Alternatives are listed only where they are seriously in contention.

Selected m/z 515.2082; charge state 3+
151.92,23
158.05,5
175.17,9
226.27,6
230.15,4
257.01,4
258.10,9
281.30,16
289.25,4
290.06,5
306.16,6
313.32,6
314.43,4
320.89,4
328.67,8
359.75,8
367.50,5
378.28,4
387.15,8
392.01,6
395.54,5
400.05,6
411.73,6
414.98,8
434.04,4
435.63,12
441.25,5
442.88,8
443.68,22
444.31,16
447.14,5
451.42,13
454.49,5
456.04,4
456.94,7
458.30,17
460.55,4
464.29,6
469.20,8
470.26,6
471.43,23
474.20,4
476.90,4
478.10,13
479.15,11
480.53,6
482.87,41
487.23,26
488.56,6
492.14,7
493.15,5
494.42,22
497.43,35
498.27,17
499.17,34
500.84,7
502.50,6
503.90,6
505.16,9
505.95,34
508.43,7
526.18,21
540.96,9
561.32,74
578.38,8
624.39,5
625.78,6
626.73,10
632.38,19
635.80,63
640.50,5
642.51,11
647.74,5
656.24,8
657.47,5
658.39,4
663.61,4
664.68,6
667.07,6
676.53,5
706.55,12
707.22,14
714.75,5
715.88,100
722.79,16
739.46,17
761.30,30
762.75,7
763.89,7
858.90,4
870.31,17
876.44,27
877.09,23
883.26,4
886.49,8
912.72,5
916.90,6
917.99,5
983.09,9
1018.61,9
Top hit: IC[Carbamidomethyl]DHPC[Carbamidomethyl]EAPC[Carbamidomethyl]ER 99%
Modifications: carbamidomethylation on C2, carbamidomethylation on C6 and carbamidomethylation on C10 | Chemical formula: C60H94N20O22S3 | Monoisotopic mass: 1542.6014 Da | Matched intensity: 29% | Cleavages seen: 9 of 11 | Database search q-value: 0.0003
Fragment annotation: 715.88 = y11++; 561.32 = y4; 635.80 = y10++; 761.30 = y6; 526.18 = b4; 632.38 = y5; 281.30 = y4++; 540.96 = b9++; 1018.61 = y8; 175.17 = y1; 578.38 = y9++; 464.29 = y3

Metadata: Organisms in this study: Acetobacterium wieringae and Anaerotignum neopropionicum DSM 3847. Peptides were produced with trypsin as the protease. Data were collected with CID fragmentation on LTQ Orbitrap. MS2 resolution: low (0.5 m/z tolerance).